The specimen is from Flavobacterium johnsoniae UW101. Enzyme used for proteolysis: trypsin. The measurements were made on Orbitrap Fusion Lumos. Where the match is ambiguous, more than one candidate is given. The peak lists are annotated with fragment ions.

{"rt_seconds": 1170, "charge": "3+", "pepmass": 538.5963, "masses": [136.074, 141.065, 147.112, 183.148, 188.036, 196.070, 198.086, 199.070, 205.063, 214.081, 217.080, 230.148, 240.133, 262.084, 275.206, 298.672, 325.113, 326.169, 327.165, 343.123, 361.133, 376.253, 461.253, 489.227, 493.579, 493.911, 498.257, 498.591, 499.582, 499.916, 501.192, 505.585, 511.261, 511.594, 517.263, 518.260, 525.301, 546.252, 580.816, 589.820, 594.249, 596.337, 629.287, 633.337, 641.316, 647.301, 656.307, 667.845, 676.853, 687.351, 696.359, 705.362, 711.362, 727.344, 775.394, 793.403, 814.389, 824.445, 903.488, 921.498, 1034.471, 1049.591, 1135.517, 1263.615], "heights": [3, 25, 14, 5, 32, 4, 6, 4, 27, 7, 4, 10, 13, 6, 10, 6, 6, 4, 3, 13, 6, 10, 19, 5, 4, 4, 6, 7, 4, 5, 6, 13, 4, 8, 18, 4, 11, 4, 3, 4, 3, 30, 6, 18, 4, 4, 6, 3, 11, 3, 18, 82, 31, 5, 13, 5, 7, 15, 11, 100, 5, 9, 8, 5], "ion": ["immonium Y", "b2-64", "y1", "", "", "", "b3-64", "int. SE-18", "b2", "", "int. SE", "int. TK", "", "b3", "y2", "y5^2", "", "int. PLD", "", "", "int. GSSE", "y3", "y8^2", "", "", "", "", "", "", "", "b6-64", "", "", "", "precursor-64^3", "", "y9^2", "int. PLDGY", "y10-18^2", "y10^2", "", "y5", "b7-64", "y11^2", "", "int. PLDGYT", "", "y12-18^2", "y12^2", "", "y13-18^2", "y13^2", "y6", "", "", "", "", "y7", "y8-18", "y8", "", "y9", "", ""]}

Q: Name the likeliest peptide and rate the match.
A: GM(+15.99)GSSEKPLDGYTKK (99%)

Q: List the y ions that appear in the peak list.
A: y1, y2, y3, y5, y6, y7, y8, y9, y10, y11, y12 and y13.